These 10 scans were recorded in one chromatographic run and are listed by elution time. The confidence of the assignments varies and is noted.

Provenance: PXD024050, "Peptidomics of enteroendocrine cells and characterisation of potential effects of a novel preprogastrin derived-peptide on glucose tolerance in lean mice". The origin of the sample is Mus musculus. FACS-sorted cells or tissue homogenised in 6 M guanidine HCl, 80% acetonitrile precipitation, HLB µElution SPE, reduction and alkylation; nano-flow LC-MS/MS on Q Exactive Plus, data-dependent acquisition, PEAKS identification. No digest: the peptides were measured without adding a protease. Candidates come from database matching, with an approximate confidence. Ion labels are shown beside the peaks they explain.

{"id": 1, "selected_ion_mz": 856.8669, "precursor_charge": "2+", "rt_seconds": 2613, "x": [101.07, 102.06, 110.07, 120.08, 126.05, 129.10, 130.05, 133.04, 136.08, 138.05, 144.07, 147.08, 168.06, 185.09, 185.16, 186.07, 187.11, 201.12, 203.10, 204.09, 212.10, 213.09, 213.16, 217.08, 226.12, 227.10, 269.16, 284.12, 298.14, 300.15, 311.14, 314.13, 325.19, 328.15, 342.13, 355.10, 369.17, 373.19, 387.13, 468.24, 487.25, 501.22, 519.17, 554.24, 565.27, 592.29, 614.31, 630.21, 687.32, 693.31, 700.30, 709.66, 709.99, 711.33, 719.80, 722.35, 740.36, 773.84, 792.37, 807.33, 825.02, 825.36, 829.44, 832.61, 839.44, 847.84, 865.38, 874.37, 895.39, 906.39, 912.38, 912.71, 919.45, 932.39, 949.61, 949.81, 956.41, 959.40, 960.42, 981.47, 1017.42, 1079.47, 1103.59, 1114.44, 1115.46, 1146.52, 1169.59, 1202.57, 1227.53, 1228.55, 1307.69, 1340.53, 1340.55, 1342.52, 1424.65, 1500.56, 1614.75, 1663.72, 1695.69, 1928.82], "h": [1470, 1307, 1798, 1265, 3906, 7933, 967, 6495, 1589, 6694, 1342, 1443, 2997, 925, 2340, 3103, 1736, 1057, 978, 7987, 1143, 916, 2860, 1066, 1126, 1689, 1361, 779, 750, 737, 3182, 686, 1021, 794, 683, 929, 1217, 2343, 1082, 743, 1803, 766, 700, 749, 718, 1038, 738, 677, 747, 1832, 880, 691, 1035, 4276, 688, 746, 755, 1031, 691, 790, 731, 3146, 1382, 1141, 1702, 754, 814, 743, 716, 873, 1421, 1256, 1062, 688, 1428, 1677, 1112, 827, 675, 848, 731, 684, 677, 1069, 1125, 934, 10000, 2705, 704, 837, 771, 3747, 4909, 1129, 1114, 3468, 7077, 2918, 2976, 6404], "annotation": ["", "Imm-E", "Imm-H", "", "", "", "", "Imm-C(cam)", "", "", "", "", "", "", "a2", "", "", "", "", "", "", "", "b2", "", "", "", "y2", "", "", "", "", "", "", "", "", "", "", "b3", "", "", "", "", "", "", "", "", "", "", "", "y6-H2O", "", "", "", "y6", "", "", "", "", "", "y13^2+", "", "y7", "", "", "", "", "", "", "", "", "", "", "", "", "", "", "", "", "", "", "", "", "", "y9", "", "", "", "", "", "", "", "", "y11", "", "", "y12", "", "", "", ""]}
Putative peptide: VLC[+57.0215]PEC[+57.0215]ENPETDLH
Assignment confidence: almost certain
Chemical formula: C70H109N19O27S2 | Intensity explained: 21% | Order taken from the database: P4-E5, C6-E7, P9-D12, L13-H14

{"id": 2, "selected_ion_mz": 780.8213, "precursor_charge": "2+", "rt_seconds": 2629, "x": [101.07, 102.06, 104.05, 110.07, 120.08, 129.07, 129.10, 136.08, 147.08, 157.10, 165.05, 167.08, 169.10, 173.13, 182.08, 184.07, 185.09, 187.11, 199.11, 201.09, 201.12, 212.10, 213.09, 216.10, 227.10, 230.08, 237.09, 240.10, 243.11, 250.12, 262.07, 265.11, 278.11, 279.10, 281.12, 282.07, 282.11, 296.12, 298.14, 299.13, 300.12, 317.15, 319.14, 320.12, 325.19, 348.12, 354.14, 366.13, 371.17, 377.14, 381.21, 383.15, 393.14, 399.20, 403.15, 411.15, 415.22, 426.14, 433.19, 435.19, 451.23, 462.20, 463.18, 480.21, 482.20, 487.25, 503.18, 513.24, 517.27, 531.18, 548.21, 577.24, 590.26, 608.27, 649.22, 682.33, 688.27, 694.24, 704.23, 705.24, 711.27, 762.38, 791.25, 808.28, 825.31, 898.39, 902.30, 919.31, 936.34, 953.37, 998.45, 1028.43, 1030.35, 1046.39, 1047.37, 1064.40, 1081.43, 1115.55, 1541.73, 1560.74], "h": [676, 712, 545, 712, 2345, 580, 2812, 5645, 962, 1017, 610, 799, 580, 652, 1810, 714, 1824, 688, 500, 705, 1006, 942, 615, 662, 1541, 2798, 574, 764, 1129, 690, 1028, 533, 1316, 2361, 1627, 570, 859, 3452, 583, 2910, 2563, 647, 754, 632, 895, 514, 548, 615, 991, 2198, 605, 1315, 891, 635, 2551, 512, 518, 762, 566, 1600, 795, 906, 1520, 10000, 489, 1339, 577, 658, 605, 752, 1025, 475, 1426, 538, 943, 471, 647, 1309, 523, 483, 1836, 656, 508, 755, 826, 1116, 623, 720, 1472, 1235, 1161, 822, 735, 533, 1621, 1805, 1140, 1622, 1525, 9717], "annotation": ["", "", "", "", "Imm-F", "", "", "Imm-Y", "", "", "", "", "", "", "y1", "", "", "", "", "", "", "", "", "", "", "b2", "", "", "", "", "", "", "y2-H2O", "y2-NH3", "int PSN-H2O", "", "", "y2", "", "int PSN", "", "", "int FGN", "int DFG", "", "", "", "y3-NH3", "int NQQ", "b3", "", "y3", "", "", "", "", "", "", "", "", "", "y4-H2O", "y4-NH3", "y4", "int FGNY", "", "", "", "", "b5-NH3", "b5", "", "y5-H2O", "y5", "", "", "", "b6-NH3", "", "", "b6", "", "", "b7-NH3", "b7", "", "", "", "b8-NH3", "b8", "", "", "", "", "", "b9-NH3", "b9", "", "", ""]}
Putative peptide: NDFGNYNQQPSNY
Assignment confidence: almost certain
Chemical formula: C67H89N19O25 | Intensity explained: 45% | Order taken from the database: N1-D2, G4-N5

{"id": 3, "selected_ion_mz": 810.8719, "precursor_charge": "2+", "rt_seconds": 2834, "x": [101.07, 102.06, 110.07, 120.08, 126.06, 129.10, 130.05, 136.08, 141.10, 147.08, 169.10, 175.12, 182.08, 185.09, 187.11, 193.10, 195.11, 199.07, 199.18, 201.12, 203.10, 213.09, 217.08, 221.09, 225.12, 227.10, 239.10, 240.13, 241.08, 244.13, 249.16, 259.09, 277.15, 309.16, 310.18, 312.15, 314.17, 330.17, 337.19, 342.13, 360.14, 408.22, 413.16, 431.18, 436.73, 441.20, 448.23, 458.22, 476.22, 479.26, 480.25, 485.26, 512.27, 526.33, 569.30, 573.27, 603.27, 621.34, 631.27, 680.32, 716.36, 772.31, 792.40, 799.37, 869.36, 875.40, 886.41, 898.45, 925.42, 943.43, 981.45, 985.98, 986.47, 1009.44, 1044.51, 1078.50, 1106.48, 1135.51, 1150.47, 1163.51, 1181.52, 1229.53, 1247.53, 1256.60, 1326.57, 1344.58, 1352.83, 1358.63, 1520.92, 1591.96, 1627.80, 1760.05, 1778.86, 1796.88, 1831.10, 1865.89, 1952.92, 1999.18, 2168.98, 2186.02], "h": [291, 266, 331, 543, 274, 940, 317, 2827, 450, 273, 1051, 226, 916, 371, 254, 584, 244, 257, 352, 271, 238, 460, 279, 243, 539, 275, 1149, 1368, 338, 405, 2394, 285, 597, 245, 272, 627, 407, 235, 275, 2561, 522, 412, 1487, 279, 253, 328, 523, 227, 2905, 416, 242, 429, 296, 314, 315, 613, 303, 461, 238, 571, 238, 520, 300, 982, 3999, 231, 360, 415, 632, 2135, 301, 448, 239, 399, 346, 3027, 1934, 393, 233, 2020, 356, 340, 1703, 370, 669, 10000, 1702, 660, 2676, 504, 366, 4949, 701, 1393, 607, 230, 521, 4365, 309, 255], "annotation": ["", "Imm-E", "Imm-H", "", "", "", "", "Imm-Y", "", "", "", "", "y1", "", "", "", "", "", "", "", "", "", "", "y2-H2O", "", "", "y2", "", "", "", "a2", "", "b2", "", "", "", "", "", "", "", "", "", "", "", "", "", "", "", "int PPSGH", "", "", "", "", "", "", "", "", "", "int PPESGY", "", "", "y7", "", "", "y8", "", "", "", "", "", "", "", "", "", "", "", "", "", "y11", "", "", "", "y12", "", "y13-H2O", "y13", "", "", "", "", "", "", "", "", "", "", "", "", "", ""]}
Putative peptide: YIPPSGHPPESGYGY
Assignment confidence: almost certain
Chemical formula: C76H101N17O23 | Intensity explained: 33% | Order taken from the database: Y1-I2, S5-H7, P9-Y13

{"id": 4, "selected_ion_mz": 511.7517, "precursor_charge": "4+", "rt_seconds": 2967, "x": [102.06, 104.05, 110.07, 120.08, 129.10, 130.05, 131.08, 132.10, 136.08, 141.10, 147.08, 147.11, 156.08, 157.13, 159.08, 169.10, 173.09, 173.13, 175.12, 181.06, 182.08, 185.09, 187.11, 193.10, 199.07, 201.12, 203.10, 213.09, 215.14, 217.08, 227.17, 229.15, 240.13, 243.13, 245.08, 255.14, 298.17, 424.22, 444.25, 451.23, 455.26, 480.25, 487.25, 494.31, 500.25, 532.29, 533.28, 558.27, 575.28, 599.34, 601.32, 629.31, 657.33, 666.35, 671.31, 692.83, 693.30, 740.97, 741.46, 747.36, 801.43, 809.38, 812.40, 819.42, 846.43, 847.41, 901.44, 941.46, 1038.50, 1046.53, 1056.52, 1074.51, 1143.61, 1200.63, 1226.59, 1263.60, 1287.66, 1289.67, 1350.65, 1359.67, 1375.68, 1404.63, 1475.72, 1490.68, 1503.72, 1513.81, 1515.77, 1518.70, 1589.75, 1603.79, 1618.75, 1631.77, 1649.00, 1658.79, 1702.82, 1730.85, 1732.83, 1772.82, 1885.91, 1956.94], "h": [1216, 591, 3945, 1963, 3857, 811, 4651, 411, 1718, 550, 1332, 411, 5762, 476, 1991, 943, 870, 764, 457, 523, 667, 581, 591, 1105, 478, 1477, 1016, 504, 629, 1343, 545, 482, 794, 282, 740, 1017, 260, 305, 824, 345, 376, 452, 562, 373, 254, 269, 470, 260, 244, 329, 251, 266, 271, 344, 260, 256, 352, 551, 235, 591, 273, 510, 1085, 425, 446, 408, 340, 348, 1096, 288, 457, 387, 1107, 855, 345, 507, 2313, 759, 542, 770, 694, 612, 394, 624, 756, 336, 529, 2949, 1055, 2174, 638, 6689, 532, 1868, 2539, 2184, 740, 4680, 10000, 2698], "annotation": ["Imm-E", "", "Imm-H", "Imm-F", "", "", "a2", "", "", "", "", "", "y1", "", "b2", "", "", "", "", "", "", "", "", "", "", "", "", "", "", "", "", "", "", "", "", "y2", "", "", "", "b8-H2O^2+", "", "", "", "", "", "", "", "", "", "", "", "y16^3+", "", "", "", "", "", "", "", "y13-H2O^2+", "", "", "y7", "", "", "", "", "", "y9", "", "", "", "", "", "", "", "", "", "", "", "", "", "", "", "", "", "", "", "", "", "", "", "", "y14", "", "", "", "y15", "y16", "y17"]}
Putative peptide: SALNFRETSPEQRGSEVH
Assignment confidence: almost certain
Chemical formula: C85H134N28O31 | Intensity explained: 39% | Order taken from the database: F5-S9, P10-E11, Q12-E16

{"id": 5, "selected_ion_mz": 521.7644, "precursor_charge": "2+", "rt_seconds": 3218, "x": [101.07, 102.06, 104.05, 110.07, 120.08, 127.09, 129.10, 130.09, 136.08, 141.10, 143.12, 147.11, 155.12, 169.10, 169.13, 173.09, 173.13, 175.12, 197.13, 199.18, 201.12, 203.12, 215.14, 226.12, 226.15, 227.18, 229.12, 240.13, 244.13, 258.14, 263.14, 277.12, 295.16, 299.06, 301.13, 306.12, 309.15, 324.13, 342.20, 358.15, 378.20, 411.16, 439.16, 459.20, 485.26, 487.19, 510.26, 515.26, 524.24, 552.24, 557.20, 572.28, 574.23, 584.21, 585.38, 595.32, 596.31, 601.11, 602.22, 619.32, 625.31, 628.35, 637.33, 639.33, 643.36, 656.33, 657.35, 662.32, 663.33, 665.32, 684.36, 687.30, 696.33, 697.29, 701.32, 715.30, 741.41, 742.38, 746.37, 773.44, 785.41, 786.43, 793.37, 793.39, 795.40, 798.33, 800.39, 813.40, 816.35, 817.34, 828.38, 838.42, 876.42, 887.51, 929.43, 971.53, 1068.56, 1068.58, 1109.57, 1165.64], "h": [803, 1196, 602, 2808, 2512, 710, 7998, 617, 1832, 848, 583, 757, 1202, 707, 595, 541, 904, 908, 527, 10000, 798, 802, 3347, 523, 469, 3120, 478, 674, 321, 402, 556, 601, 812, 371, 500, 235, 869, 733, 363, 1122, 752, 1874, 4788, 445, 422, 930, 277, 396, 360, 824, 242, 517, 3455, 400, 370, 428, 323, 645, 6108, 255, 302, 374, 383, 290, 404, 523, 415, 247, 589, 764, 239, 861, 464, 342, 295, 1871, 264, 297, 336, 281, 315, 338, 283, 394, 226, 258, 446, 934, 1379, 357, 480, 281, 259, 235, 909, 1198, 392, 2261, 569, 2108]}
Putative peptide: no confident match

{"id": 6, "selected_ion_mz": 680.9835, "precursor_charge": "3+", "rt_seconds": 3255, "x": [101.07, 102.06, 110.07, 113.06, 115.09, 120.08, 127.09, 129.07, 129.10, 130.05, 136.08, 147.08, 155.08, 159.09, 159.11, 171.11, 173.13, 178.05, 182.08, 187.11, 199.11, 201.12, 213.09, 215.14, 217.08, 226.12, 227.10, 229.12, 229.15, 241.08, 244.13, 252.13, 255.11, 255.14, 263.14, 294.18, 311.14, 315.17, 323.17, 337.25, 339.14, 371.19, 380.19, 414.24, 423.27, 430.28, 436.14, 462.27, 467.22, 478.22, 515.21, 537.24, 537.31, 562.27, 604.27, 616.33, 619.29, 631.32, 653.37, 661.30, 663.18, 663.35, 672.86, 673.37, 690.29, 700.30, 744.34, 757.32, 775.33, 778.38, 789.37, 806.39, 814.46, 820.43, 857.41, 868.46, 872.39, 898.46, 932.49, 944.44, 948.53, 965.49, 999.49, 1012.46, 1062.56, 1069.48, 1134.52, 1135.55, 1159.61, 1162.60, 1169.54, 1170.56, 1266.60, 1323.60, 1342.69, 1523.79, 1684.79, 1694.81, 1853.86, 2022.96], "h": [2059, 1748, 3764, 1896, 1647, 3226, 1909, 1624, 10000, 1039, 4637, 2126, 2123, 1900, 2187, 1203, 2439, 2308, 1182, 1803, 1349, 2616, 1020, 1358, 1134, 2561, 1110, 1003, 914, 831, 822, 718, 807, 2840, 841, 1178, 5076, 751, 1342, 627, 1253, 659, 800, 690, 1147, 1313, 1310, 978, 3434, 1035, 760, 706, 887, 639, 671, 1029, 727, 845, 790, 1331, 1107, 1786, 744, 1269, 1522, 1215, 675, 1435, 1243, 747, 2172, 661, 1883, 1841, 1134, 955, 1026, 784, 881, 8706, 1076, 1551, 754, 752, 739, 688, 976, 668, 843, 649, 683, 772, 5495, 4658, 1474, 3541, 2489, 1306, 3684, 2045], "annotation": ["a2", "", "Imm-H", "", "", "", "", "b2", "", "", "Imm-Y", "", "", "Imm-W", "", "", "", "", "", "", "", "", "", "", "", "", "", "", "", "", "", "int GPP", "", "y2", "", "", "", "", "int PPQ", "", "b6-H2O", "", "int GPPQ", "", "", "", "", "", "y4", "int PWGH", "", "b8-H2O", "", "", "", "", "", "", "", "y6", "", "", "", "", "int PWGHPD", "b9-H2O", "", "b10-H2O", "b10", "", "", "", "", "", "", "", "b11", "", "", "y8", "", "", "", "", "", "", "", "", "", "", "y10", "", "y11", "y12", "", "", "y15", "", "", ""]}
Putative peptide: AGGGGGPTYGPPQPWGHPDVH
Assignment confidence: highly likely
Chemical formula: C92H125N27O27 | Intensity explained: 33% | Order taken from the database: A1-G2, P7-Y9, P12-Q13, P14-W15, G16-H17, P18-D19, V20-H21

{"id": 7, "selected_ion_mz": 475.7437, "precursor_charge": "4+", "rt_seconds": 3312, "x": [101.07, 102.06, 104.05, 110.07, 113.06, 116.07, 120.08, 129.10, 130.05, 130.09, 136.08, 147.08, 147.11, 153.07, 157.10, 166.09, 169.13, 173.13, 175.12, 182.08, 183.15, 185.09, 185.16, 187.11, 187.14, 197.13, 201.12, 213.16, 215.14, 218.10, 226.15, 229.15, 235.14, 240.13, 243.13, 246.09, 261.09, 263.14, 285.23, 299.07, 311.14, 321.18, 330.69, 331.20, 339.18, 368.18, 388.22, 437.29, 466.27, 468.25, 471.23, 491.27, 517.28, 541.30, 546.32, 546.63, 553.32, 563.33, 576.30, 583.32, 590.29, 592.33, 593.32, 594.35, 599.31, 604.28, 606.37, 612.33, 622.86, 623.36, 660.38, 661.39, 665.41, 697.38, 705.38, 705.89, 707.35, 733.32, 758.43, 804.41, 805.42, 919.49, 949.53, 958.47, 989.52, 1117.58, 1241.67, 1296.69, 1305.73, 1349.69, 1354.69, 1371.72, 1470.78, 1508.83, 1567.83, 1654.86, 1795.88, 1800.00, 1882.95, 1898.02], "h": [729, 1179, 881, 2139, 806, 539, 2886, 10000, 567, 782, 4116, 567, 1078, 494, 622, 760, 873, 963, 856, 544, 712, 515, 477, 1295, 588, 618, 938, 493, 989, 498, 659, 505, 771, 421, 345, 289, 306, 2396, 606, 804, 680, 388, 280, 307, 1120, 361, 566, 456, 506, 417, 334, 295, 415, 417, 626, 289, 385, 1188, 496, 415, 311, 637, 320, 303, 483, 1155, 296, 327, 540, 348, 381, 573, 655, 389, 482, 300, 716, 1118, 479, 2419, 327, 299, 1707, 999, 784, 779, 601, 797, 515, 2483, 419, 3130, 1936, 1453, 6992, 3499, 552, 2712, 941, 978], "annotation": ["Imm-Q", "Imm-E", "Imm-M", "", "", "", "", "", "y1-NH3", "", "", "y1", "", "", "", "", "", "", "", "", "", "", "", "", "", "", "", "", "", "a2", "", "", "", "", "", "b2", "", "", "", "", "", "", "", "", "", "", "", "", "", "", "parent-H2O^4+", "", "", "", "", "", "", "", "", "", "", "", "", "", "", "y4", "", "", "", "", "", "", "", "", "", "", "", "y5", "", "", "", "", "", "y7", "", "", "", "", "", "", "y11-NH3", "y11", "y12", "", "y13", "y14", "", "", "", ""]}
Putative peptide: NMSPVGRVTPKEWRDQ
Assignment confidence: almost certain
Chemical formula: C81H130N26O25S | Intensity explained: 24% | Order taken from the database: N1-M2, G6-T9, P10-K11, W13-D15
Likely co-fragmented peptide: VYKVLKQVHPDTGISSK/4 at m/z 475.52, with y1 = 147.11, b2 = 263.14, y3 = 321.18, y7 = 707.35, y8 = 804.41, y12 = 1296.69, y14 = 1508.83, y16 = 1800.00

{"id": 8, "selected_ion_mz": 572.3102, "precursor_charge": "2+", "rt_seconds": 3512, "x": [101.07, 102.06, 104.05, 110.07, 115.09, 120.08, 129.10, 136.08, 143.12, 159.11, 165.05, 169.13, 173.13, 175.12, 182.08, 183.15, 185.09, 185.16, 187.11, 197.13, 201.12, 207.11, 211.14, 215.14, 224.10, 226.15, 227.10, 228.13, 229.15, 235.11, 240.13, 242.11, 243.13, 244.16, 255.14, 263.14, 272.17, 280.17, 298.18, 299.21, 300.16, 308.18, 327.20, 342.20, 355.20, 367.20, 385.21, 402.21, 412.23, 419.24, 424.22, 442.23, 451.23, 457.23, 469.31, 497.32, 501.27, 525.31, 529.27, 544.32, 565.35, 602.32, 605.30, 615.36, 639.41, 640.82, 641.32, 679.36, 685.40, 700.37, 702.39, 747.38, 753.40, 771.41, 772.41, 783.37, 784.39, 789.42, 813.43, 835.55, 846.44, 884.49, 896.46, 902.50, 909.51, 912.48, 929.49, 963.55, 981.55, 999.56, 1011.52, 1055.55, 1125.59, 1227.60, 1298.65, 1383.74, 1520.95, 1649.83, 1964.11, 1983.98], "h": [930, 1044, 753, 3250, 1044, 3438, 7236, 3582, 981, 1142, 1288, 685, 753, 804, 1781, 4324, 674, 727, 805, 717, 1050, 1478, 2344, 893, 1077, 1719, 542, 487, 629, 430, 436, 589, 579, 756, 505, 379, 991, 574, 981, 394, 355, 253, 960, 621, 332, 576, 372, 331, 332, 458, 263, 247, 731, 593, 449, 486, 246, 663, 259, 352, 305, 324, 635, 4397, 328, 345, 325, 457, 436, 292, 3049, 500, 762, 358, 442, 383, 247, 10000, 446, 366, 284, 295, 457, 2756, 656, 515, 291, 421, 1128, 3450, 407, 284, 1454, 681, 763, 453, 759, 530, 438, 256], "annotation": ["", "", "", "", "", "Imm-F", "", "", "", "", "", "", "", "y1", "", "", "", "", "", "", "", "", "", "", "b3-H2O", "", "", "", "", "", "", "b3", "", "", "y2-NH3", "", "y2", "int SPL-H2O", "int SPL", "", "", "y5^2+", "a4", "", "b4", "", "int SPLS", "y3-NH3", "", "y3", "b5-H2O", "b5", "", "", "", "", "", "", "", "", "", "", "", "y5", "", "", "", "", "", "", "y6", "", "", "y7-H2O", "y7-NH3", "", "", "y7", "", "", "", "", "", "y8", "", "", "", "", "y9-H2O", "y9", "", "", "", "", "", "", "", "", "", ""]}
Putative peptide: GSPLSSPVFPR
Assignment confidence: almost certain
Chemical formula: C52H82N14O15 | Intensity explained: 37% | Order taken from the database: G1-S2, P7-V8

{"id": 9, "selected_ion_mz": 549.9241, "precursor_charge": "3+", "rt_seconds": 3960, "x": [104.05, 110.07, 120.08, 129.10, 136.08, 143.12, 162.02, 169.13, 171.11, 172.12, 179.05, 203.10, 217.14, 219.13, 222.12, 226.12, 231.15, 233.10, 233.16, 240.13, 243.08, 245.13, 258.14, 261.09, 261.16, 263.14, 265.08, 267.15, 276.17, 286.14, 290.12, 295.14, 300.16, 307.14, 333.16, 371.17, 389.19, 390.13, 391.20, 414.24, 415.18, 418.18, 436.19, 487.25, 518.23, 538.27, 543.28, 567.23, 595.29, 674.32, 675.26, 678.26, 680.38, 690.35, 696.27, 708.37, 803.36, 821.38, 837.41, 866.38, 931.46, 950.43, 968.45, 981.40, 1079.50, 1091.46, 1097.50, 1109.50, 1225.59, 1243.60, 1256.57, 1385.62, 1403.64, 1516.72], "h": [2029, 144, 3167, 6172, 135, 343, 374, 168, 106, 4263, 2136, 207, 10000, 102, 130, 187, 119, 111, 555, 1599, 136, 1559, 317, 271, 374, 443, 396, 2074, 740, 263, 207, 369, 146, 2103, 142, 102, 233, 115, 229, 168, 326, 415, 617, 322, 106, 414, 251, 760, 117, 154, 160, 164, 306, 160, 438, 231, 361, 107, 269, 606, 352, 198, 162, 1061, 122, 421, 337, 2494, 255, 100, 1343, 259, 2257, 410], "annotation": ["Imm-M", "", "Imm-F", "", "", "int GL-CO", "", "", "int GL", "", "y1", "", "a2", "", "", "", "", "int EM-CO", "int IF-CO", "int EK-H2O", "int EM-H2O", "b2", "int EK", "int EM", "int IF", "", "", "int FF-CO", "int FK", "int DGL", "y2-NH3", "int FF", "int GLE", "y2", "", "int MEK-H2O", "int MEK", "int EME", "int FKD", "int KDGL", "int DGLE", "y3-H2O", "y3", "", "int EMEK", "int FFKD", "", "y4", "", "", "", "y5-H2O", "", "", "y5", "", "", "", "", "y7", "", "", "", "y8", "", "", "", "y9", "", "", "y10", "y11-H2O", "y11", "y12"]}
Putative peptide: MIFFKDGLEMEKC[+57.0215]
Assignment confidence: almost certain
Chemical formula: C73H114N16O21S3 | Intensity explained: 70% | Order taken from the database: G7-L8

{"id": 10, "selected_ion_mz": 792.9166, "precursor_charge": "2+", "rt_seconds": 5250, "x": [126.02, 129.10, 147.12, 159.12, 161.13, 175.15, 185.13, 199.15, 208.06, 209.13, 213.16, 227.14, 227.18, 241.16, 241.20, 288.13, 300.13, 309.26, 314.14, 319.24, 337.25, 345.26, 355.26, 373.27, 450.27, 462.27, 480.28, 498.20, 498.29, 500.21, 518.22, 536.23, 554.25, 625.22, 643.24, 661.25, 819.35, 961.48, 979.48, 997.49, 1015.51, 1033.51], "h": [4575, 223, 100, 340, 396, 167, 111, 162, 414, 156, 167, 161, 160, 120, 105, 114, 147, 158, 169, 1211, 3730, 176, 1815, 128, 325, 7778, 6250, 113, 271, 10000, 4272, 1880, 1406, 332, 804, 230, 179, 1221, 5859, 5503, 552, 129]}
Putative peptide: unknown